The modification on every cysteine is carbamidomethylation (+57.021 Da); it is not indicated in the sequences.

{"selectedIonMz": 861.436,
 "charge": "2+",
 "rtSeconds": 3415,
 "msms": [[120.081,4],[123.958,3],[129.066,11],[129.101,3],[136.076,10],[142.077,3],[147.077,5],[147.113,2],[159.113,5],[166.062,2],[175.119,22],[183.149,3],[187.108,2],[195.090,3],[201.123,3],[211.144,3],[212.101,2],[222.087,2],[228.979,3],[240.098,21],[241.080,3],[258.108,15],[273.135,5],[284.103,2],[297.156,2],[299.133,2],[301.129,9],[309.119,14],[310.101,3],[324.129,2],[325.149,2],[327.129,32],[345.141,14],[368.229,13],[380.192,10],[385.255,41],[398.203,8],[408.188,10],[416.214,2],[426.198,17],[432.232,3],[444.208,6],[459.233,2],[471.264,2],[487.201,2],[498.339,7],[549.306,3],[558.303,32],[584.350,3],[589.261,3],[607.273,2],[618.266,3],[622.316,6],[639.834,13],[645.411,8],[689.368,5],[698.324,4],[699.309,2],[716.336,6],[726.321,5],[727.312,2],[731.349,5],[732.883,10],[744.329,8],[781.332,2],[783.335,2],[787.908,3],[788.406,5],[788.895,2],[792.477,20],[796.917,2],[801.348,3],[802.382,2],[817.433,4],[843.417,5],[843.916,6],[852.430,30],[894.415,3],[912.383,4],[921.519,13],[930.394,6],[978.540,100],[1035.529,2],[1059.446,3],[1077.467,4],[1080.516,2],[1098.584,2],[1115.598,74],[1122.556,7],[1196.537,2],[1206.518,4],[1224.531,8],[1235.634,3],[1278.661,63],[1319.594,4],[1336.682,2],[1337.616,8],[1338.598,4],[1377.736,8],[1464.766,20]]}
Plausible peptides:
* EQSVYHGEFFIPLR (99%)
PTMs: none; Monoisotopic mass: 1720.8573 Da; Matched intensity: 80%; Cleavages seen: 12 of 13; Order not fixed by the main ion series: P12-L13
Annotation: 120.081 -> immonium F, 136.076 -> immonium Y, 159.113 -> int. SV-CO, 175.119 -> y1, 183.149 -> int. IP-CO, 187.108 -> int. SV, 195.090 -> int. HG, 211.144 -> int. IP, 240.098 -> b2-H2O, 241.080 -> b2-NH3, 258.108 -> b2, 273.135 -> int. YH-CO, 301.129 -> int. YH, 324.129 -> int. HGE, 327.129 -> b3-H2O, 345.141 -> b3, 368.229 -> y3-NH3, 385.255 -> y3, 416.214 -> a4, 426.198 -> b4-H2O, 444.208 -> b4, 498.339 -> y4, 558.303 -> y9²⁺, 589.261 -> b5-H2O, 607.273 -> b5, 639.834 -> y10²⁺, 645.411 -> y5, 689.368 -> y11²⁺, 716.336 -> a6, 726.321 -> b6-H2O, 732.883 -> y12²⁺, 744.329 -> b6, 783.335 -> b7-H2O, 787.908 -> y13-H2O²⁺, 788.406 -> y13-NH3²⁺, 792.477 -> y6, 796.917 -> y13²⁺, 801.348 -> b7, 852.430 -> parent-H2O²⁺, 912.383 -> b8-H2O, 921.519 -> y7, 930.394 -> b8, 978.540 -> y8, 1059.446 -> b9-H2O, 1077.467 -> b9, 1115.598 -> y9, 1196.537 -> a10, 1206.518 -> b10-H2O, 1224.531 -> b10, 1278.661 -> y10, 1319.594 -> b11-H2O, 1337.616 -> b11, 1377.736 -> y11, 1464.766 -> y12

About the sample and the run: Experimental condition: organism: Metallosphaera javensis; material: whole cells; treatment: none (host monoculture). The digesting enzyme was trypsin. How were the spectra acquired? On Orbitrap Exploris 480, using HCD.